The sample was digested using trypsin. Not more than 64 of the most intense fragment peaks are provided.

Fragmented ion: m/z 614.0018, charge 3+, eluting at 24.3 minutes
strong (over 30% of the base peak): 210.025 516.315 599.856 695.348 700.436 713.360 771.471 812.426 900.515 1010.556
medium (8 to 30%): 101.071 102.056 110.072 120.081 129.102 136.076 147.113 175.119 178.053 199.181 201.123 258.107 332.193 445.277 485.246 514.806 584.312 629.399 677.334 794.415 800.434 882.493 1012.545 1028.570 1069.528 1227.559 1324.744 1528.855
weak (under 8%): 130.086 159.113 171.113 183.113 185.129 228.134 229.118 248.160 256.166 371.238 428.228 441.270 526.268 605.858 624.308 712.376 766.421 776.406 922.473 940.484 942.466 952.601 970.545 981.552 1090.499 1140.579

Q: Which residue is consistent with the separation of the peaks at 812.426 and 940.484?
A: The separation is 128.058, consistent with glutamine (Q) at residue mass 128.059.

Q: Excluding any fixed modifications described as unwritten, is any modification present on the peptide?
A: No, there is none to report.

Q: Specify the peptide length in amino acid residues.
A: Number of residues: 20.

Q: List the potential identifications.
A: EVGKGGGGAVQEAALALGQK
Confidence: 99%

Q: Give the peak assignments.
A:
y(1): 147.113
y(3): 332.193
y(4): 445.277
y(5): 516.315
y(6): 629.399
y(7): 700.436
y(8): 771.471
y(9): 900.515
y(10): 1028.570
b(2): 229.118
b(9): 713.360
b(10): 812.426
b(11): 940.484
b(12): 1069.528
y(1)-18: 129.102
y(1)-17: 130.086
y(10)-18: 1010.556
b(8)-18: 624.308
b(9)-18: 695.348
b(10)-18: 794.415
b(11)-18: 922.473
b(12)-18(2+): 526.268
a(1): 102.056
a(2): 201.123
int AV: 171.113
int AL: 185.129
int VQ: 228.134
int AAL: 256.166
int QE: 258.107
imm. Q: 101.071